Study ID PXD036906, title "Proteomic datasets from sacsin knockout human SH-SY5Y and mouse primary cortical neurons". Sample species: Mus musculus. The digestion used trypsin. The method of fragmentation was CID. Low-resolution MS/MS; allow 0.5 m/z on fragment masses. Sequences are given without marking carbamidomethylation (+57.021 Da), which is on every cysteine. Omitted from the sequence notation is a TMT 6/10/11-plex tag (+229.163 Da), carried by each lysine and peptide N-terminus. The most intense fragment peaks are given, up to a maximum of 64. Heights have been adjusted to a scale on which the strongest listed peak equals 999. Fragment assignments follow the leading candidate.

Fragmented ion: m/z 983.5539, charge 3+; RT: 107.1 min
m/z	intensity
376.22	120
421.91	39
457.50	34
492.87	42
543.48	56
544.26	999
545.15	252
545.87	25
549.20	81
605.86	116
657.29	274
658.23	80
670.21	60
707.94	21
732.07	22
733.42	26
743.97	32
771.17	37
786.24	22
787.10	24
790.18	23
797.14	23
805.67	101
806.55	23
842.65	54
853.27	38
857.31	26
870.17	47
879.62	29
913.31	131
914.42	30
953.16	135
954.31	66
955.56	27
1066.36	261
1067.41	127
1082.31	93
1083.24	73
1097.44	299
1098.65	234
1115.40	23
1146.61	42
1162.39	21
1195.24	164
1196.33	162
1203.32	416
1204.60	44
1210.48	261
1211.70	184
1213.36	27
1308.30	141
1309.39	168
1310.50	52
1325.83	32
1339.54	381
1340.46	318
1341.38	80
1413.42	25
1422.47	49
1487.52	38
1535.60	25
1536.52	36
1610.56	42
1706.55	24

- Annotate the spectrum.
  376.22 y1 +K; 544.26 y3 +PA; 657.29 y4 +L; 786.24 y5 +E; 857.31 y6 +A; 1115.40 y8 +EE; 805.67 y13++; 771.17 b5; 913.31 b7 +AA; 1097.44 b9 +AI; 1210.48 b10 +L; 605.86 b10++; 1339.54 b11 +E; 1535.60 b13 +PV; 853.27 b15++ +GL; 1082.31 b19++; 1146.61 b20++ +E; 1203.32 b21++ +L; 549.20 b9++ or y8-H2O++; 545.15 y3 M+1; 658.23 y4 M+1; 914.42 b7 M+1; 1340.46 b11 M+1

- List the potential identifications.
    EVLAEAAAILEPVGLQEEAELPAK (prob. 99%)

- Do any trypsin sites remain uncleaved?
  No site was missed.

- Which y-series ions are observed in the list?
  y1, y3, y4, y5, y6, y8 and y13.

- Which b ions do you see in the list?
  b5, b7, b9, b10, b11, b13, b15, b19, b20 and b21.

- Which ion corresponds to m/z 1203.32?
  m/z 1203.32: b21++, the first 21 residues (EVLAEAAAILEPVGLQEEAEL), charge 2+.